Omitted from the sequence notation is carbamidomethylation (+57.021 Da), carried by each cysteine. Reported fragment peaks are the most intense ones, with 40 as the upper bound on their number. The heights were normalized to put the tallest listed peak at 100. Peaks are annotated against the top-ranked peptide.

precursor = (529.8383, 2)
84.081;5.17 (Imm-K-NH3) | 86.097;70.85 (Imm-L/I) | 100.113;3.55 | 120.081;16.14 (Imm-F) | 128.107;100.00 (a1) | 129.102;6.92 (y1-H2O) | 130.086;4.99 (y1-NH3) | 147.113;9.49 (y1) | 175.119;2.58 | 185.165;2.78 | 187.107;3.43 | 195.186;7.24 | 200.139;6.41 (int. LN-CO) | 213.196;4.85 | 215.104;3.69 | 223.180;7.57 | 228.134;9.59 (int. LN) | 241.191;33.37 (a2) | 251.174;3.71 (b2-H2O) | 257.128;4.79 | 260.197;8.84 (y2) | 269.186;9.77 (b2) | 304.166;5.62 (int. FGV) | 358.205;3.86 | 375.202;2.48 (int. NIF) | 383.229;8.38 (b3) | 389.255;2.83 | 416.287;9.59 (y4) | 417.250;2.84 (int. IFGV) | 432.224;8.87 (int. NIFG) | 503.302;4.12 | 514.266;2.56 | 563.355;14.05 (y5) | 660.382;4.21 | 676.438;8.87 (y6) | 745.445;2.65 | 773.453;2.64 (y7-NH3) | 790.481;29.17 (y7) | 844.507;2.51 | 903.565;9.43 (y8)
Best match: [Acetyl]-ILNIFGVIK
Estimated confidence: fairly high, 85%
Other contenders: -
Formula: C52H87N11O12; Intensity explained: 86%; Bond coverage: 7 of 8; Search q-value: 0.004; Protein match: Transferrin receptor protein 1 (TFRC, P02786); Protein positions: 386-394; Protein's organism: Homo sapiens; Observed mass: 1057.662 Da

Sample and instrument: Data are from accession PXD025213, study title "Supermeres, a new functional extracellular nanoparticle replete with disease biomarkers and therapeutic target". Sampled organism(s): Homo sapiens. The peptides come from proteins digested with trypsin. Instrument: Q Exactive Plus (fragmentation by HCD).